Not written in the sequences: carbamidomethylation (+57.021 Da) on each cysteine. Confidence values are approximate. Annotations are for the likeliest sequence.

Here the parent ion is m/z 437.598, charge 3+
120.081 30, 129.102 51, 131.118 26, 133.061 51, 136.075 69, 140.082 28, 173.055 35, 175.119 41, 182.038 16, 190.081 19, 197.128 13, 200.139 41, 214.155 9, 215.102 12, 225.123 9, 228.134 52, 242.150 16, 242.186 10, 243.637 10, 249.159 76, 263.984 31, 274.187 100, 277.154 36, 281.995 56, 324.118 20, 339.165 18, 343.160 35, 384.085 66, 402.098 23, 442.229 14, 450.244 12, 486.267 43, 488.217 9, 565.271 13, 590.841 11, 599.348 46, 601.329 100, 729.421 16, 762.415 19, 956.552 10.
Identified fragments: {"y1 +R": 175.12, "y5": 601.33, "y6 +K": 729.42, "y8 +NL": 956.55, "y10^2 +QI": 599.35, "b2 +LQ": 242.15, "y4-H2O": 486.27, "y4-H2O^2": 243.64, "y10-NH3^2": 590.84, "b2-NH3": 225.12, "a2": 214.16}
Peptide matches:
1. LQINLKPLSER, high
Chemical formula: C58H103N17O17
Neutral mass: 1309.772 Da
Stretches of unproven order: N4-L5, P7-E10

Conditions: Protein cleavage by trypsin. Setup: Q Exactive, HCD.